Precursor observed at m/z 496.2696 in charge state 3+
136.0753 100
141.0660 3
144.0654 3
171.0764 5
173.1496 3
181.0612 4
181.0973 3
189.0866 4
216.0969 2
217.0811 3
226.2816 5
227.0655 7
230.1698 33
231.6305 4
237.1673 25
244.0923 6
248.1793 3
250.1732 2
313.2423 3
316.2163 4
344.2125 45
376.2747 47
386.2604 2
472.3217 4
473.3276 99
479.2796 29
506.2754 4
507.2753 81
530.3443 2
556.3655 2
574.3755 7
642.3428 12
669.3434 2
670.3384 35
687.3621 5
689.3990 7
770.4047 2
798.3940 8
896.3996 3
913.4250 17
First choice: (tmt)-NYYQDTPK(tmt) - 99%
Mods: a TMT 6/10/11-plex tag on the N-terminus and a TMT 6/10/11-plex tag on K8
Monoisotopic mass: 1485.7869 Da
Precursor mass error: +0.0 ppm
Share of listed intensity explained: 90%
Cleavages seen: 7 of 7
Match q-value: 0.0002
Taxon: Homo sapiens
Fragment annotation:
136.0753 100 imm(Y)
141.0660 3 unassigned
144.0654 3 unassigned
171.0764 5 unassigned
173.1496 3 unassigned
181.0612 4 unassigned
181.0973 3 unassigned
189.0866 4 DT-28 internal
216.0969 2 QD-28 internal
217.0811 3 DT internal
226.2816 5 unassigned
227.0655 7 unassigned
230.1698 33 tag ion
231.6305 4 unassigned
237.1673 25 y2^2+
244.0923 6 QD internal
248.1793 3 unassigned
250.1732 2 unassigned
313.2423 3 unassigned
316.2163 4 a1
344.2125 45 b1
376.2747 47 y1
386.2604 2 unassigned
472.3217 4 unassigned
473.3276 99 y2
479.2796 29 a2
506.2754 4 unassigned
507.2753 81 b2
530.3443 2 unassigned
556.3655 2 y3-18
574.3755 7 y3
642.3428 12 a3
669.3434 2 unassigned
670.3384 35 b3
687.3621 5 unassigned
689.3990 7 y4
770.4047 2 a4
798.3940 8 b4
896.3996 3 b5-17
913.4250 17 b5

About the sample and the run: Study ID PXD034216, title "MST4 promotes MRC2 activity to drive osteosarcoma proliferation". The origin of the sample is Homo sapiens. Sample details: strain: SaOS-2; material: osteosarcoma cells; tmt mix: MST4 overexpression and empty vector control, three replicates each. Protease used: trypsin. Acquired on Orbitrap Fusion with HCD.